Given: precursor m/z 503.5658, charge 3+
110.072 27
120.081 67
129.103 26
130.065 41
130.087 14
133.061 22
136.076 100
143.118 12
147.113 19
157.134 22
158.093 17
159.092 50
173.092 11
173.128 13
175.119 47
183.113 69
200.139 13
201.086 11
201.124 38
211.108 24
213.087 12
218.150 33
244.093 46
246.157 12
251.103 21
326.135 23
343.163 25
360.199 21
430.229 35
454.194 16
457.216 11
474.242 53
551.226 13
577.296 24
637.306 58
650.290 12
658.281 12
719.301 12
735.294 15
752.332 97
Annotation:
m/z 175.119: y1 +R
m/z 246.157: y2 +A
m/z 360.199: y3 +N
m/z 474.242: y4 +N
m/z 637.306: y5 +Y
m/z 752.332: y6 +D
m/z 658.281: b5
m/z 158.093: y1-NH3
m/z 457.216: y4-NH3
m/z 211.108: b2-H2O
m/z 326.135: b3-H2O
m/z 454.194: b4-H2O
m/z 201.124: a2
m/z 244.093: DQ internal
m/z 343.163: VDQ internal
m/z 136.076: imm. Y
m/z 159.092: imm. W
Assignment: EVDQWVDYNNAR (confidence 0.99)
Error: +4.2 ppm | Order taken from the database: E1-W5

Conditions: Protease used: trypsin. Ion dissociation was performed by HCD.